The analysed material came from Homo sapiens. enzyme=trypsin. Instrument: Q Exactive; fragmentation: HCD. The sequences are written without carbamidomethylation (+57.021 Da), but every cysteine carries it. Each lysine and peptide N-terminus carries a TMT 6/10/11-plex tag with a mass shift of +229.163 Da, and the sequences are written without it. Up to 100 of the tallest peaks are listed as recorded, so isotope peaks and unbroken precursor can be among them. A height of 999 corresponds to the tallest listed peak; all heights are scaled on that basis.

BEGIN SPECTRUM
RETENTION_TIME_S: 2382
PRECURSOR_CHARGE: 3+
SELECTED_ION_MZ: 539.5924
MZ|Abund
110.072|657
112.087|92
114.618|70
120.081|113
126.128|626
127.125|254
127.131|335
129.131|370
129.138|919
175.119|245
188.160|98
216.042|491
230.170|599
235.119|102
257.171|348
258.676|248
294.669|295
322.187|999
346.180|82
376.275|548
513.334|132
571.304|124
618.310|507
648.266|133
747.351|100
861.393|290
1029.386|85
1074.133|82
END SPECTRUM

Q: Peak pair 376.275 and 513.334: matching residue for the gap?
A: A gap of 137.059 fits histidine (H), residue mass 137.059.

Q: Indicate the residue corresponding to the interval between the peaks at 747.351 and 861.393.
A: The observed gap, 114.042, agrees with the residue mass of asparagine (N), 114.043.

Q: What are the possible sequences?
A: CLDENY[Phospho]HK
ID confidence: near certain

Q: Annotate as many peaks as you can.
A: y1 376.275 | y2 513.334 | y2++ 257.171 | b3 618.310 | b4 747.351 | b5 861.393 | immonium H 110.072 | immonium Y(ph) 216.042 | cleaved tag 230.170 | reporter 126.128 | reporter 127.125 | reporter 127.131 | reporter 129.131 | reporter 129.138